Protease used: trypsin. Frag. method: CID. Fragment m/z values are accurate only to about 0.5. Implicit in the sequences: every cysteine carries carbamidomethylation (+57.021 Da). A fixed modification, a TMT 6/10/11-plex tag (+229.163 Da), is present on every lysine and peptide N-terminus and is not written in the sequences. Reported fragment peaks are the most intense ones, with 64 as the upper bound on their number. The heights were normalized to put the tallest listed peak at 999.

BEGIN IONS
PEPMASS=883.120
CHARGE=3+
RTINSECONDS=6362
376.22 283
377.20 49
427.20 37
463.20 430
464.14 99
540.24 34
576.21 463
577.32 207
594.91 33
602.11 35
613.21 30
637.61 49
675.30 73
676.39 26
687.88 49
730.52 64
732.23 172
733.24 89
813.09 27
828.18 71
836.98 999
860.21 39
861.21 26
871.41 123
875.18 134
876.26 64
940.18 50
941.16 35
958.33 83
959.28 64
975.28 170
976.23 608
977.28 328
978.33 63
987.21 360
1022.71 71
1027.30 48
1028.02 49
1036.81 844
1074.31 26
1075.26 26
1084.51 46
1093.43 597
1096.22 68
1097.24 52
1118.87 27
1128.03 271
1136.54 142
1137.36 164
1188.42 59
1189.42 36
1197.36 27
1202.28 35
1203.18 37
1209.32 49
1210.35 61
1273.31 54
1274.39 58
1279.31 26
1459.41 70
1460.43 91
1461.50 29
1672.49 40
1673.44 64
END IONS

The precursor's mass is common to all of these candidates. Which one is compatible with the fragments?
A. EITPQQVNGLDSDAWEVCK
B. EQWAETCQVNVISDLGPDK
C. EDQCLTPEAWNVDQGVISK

The answer is C. Ion types: b and y; matched: 3 for A, 3 for B and 18 for C.

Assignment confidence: 99%
Fragment matches: y1 +K = 376.22; y2 +S = 463.20; y3 +I = 576.21; y4 +V = 675.30; y5 +G = 732.23; y6 +Q = 860.21; y7 +D = 975.28; y8 +V = 1074.31; y9 +N = 1188.42; y9^2 = 594.91; y10^2 +W = 687.88; b3 +EDQ = 602.11; b5 +CL = 875.18; b6 +T = 976.23; b8 +PE = 1202.28; b9 +A = 1273.31; b10 +W = 1459.41; b12 +NV = 1672.49; b12^2 = 836.98; b15^2 +DQG = 987.21; b16^2 +V = 1036.81; b17^2 +I = 1093.43; b18^2 +S = 1136.54; b16-H2O^2 = 1027.30; b18-NH3^2 or b18-H2O^2 = 1128.03; y1 13C = 377.20; y2 13C = 464.14; y3 13C = 577.32; y4 13C = 676.39; y5 13C = 733.24; y6 13C = 861.21; b5 13C = 876.26; b6 13C = 977.28; y9 13C = 1189.42